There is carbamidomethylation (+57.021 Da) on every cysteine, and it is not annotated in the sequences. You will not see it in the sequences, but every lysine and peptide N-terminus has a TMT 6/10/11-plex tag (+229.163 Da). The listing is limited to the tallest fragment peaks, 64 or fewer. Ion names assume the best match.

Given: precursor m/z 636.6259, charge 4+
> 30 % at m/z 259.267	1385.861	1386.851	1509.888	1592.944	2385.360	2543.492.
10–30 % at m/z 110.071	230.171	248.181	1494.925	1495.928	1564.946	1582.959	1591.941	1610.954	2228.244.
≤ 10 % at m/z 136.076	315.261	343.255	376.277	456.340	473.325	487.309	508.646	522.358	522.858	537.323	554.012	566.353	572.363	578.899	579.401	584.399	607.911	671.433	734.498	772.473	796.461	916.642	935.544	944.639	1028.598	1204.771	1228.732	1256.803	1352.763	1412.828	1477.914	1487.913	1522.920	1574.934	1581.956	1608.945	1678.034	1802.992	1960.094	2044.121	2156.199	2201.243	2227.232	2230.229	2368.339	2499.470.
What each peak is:
- y1, 376.277
- y7, 1412.828
- y8, 1509.888
- y9, 1608.945
- y12, 1960.094
- y14, 2201.243
- b1, 343.255
- b2, 456.340
- b3, 584.399
- b4, 671.433
- b5, 772.473
- b6, 935.544
- y9-NH3, 1591.941
- y9-NH3++, 796.461
- a1, 315.261
- parent, 2543.492
- immonium Y, 136.076
- tag ion, 230.171
Best candidate: LLQSTYVPWTEQLKK, carrying a sodium ion in place of a proton (+21.982 Da) at an undetermined site
Assignment confidence: 40%
Neutral mass: 2542.474 Da

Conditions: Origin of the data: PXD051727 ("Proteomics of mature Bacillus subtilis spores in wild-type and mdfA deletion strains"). Source organism: Bacillus subtilis PY79. Sample details: strain: PY79; material: mature spores; extract: high pH reversed-phase peptide fraction; fraction: 8. The protein sample was treated with trypsin for digestion. Instrument: Orbitrap Fusion.